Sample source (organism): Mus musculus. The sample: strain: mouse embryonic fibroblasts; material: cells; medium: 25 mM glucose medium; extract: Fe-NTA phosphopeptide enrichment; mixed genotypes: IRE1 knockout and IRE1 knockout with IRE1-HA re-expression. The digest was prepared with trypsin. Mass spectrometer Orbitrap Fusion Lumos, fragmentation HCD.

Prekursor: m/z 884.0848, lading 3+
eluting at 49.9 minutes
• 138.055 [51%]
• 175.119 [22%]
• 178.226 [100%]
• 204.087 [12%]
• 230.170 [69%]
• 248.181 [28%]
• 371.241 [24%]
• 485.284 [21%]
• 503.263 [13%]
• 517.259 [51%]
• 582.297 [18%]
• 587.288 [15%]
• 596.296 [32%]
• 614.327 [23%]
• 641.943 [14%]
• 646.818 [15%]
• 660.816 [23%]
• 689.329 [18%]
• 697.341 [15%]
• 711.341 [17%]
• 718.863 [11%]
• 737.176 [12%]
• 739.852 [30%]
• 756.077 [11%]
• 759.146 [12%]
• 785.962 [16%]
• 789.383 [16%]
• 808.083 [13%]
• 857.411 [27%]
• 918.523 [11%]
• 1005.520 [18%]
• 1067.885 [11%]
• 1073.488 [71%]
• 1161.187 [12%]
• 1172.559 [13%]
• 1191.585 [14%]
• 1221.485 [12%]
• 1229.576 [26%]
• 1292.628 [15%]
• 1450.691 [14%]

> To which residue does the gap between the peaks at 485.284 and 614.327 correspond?
The gap is 129.043, which matches glutamate (E), residue mass 129.043.

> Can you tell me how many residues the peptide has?
It contains 22 residues.

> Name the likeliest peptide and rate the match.
  (tmt)-SREQSSEASETGVSENEENPVR, confident, 99%

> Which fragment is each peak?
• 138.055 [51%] ?
• 175.119 [22%] y1
• 178.226 [100%] ?
• 204.087 [12%] ?
• 230.170 [69%] tag ion
• 248.181 [28%] ?
• 371.241 [24%] y3
• 485.284 [21%] y4
• 503.263 [13%] ?
• 517.259 [51%] b7^2+
• 582.297 [18%] ?
• 587.288 [15%] b9-H2O^2+
• 596.296 [32%] b9^2+
• 614.327 [23%] y5
• 641.943 [14%] ?
• 646.818 [15%] ?
• 660.816 [23%] b10^2+
• 689.329 [18%] ?
• 697.341 [15%] ?
• 711.341 [17%] b11^2+
• 718.863 [11%] ?
• 737.176 [12%] ?
• 739.852 [30%] b12^2+
• 756.077 [11%] ?
• 759.146 [12%] ?
• 785.962 [16%] ?
• 789.383 [16%] b13^2+
• 808.083 [13%] ?
• 857.411 [27%] y7
• 918.523 [11%] ?
• 1005.520 [18%] ?
• 1067.885 [11%] ?
• 1073.488 [71%] y9
• 1161.187 [12%] ?
• 1172.559 [13%] y10
• 1191.585 [14%] b9
• 1221.485 [12%] ?
• 1229.576 [26%] y11
• 1292.628 [15%] ?
• 1450.691 [14%] ?

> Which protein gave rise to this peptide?
Sister chromatid cohesion protein PDS5 homolog A (Pds5a, Q6A026), residues 1181 to 1202.

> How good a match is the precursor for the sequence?
Expected m/z 884.0845; deviation +0.3 ppm.

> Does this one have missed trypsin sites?
1 altogether: after R2.

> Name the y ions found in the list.
y1, y3, y4, y5, y7, y9, y10 and y11.